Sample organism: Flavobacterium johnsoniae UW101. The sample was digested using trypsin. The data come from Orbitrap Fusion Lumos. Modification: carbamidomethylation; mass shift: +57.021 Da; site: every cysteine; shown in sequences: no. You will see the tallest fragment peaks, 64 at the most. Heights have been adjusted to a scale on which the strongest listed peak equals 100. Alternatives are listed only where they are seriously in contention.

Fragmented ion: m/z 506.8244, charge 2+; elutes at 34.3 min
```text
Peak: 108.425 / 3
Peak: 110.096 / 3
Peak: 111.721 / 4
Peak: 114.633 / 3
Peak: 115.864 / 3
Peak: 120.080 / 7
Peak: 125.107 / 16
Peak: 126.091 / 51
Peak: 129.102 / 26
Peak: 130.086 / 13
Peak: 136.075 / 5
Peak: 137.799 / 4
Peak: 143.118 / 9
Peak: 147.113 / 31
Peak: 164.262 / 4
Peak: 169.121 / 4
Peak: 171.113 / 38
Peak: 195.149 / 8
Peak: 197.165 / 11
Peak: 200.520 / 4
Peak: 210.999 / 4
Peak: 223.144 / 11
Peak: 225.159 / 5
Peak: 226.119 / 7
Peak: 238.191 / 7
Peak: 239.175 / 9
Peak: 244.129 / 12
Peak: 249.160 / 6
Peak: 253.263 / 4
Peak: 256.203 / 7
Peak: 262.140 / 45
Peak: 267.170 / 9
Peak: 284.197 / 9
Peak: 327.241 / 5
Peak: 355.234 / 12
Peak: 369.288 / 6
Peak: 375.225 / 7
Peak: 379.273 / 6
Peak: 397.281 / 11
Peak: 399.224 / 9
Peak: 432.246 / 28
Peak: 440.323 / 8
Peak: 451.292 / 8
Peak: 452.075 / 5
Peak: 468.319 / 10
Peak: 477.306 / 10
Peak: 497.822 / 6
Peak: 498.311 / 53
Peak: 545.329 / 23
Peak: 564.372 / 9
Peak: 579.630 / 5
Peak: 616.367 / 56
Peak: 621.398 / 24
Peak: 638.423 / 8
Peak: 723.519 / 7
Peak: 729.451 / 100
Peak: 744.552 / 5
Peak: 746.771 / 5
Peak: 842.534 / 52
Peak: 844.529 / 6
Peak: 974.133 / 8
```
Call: AVLLGALDLK
How sure: 0.35
Competing matches: AVLGLALDLK 0.30; AVLGLALLDK 0.05; anything else 0.30
These differ by one swap of neighbours.
Explained peaks for the leading candidate: y1 (147.113), y3 (375.225), y6 (616.367), y7 (729.451), y8 (842.534), b2 (171.113), b3 (284.197), b4 (397.281), b7 (638.423), y1-H2O (129.102), y1-NH3 (130.086), b4-H2O (379.273), a2 (143.118), a3 (256.203), a4 (369.288), precursor-H2O++ (497.822), precursor-NH3++ (498.311), internal LLGA (355.234)